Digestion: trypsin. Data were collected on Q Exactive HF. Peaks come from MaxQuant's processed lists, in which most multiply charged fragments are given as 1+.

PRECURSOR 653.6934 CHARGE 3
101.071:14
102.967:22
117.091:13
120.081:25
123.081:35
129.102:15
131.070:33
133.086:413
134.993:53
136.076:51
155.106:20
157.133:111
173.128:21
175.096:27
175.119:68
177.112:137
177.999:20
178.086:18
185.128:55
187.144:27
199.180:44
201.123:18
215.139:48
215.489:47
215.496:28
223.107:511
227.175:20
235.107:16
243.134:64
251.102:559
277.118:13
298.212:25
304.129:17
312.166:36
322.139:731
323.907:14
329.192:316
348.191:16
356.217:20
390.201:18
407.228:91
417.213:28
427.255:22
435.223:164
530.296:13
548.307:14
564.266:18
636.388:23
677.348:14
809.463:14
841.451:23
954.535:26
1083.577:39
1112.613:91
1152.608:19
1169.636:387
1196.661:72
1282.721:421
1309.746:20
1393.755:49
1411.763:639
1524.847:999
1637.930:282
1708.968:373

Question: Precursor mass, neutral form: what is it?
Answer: Subtract 1.00728 from the m/z and multiply the result by 3: 1958.058 Da.

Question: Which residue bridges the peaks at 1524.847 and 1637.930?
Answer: Peak-to-peak difference 113.083; matches leucine or isoleucine (L/I), residue mass 113.084.

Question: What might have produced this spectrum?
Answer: SYAIIEIGGTQIRVEPGR, secure, 99%

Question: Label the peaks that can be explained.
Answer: 101.071 (immonium Q) | 136.076 (immonium Y) | 157.133 (internal AI-CO) | 175.119 (y1) | 185.128 (internal AI) | 199.180 (internal II-CO) | 215.139 (internal IE-CO) | 223.107 (a2) | 227.175 (internal II) | 235.107 (internal YA) | 243.134 (internal IE) | 251.102 (b2) | 298.212 (internal AII) | 304.129 (b3-H2O) | 312.166 (y3-NH3) | 322.139 (b3) | 329.192 (y3) | 348.191 (internal YAI) | 356.217 (internal IIE) | 407.228 (a4) | 417.213 (b4-H2O) | 427.255 (internal AIIE) | 435.223 (b4) | 530.296 (b5-H2O) | 548.307 (b5) | 677.348 (b6) | 809.463 (y7-NH3) | 1112.613 (y10) | 1152.608 (y11-NH3) | 1169.636 (y11) | 1282.721 (y12) | 1393.755 (y13-H2O) | 1411.763 (y13) | 1524.847 (y14) | 1637.930 (y15) | 1708.968 (y16)

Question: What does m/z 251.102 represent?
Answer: The annotation at m/z 251.102 is b2, which stands for the first 2 residues (SY), charge 1+.

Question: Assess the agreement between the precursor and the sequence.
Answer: That is an error of -0.1 ppm, since the calculated m/z is 653.6935.

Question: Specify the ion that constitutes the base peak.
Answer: The peak at m/z 1524.847 belongs to y14, i.e. the last 14 residues (IEIGGTQIRVEPGR), charge 1+.

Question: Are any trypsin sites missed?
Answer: The sequence shows 1: after R13.